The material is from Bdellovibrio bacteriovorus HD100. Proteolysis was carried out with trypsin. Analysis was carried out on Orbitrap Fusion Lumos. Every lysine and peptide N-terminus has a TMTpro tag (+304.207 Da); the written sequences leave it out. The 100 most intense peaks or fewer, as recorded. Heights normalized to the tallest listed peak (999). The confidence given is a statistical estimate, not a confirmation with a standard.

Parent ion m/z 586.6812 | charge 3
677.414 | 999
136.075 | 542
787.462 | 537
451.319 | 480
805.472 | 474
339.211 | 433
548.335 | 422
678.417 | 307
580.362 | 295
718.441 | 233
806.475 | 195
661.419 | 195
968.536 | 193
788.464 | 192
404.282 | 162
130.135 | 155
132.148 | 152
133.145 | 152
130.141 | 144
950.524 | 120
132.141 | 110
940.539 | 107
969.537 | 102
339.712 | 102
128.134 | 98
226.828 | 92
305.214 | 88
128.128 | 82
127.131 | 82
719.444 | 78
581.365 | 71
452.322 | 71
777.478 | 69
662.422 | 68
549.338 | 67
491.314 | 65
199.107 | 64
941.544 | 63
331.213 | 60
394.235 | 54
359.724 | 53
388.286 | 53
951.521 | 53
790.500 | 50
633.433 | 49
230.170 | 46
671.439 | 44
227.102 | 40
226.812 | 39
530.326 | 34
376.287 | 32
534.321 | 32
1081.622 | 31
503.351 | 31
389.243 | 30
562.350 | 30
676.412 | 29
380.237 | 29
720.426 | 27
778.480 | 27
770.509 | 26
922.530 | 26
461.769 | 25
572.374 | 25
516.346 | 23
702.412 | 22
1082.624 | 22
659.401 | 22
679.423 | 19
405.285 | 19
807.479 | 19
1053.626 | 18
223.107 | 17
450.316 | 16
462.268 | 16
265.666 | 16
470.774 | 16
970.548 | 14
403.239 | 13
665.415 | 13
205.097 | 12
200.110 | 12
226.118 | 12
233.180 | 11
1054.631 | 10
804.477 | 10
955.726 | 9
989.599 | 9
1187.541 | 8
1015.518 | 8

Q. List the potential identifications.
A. VSGIGSYLPEK
Match confidence: secure, 99%

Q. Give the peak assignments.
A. 451.319 -> y1 | 580.362 -> y2 | 677.414 -> y3 | 339.211 -> y3^2+ | 790.500 -> y4 | 404.282 -> b1 | 491.314 -> b2 | 548.335 -> b3 | 661.419 -> b4 | 718.441 -> b5 | 805.472 -> b6 | 968.536 -> b7 | 1081.622 -> b8 | 562.350 -> y2-H2O | 659.401 -> y3-H2O | 530.326 -> b3-H2O | 787.462 -> b6-H2O | 950.524 -> b7-H2O | 376.287 -> a1 | 777.478 -> a6 | 940.539 -> a7 | 1053.626 -> a8 | 199.107 -> PE-CO internal | 227.102 -> PE internal | 136.075 -> Imm-Y | 305.214 -> cleaved tag | 127.131 -> reporter ion | 128.128 -> reporter ion | 128.134 -> reporter ion | 130.135 -> reporter ion | 130.141 -> reporter ion | 132.141 -> reporter ion | 132.148 -> reporter ion | 133.145 -> reporter ion | 200.110 -> PE-CO internal iso1 | 339.712 -> y3^2+ iso1 | 405.285 -> b1 iso1 | 452.322 -> y1 iso1 | 549.338 -> b3 iso1 | 581.365 -> y2 iso1 | 662.422 -> b4 iso1 | 678.417 -> y3 iso1 | 679.423 -> y3 iso2 | 719.444 -> b5 iso1 | 778.480 -> a6 iso1 | 788.464 -> b6-H2O iso1 | 806.475 -> b6 iso1 | 807.479 -> b6 iso2 | 941.544 -> a7 iso1 | 951.521 -> b7-H2O iso1 | 969.537 -> b7 iso1 | 970.548 -> b7 iso2 | 1054.631 -> a8 iso1 | 1082.624 -> b8 iso1

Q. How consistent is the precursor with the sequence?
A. The error is -0.1 ppm, given a calculated m/z of 586.6813.

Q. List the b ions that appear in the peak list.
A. b1, b2, b3, b4, b5, b6, b7 and b8.

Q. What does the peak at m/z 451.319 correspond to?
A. That's y1 at m/z 451.319, in other words the last residue (K), charge 1+.

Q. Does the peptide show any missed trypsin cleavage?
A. No missed sites.